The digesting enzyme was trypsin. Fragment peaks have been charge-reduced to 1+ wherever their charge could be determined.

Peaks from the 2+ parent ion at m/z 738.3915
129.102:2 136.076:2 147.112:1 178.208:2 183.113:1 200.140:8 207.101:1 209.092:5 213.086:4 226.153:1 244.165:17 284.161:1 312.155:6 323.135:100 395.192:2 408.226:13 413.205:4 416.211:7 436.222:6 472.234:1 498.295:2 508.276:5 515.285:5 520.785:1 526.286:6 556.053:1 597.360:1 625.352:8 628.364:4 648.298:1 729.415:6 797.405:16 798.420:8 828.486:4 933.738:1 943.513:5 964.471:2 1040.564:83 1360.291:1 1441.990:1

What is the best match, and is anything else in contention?
[Gln->pyro-Glu]-QPNLPDVTLVGDPK
Confidence: near certain, 99%

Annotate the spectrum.
323.135 is b3, 1040.564 is y10, 244.165 is y2, 408.226 is a4, 625.352 is y12-H2O²⁺, 416.211 is y4, 526.286 is int. PDVTL, 729.415 is y7, 436.222 is b4, 312.155 is int. PDV, 943.513 is y9, 209.092 is b2, 515.285 is y5, 213.086 is int. PD, 628.364 is y6, 413.205 is int. PDVT, 828.486 is y8, 129.102 is y1-H2O, 648.298 is b6, 520.785 is y10²⁺, 147.112 is y1, 226.153 is y2-H2O

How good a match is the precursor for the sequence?
The calculated m/z equals 738.3907; accordingly, the error equals +1.1 ppm.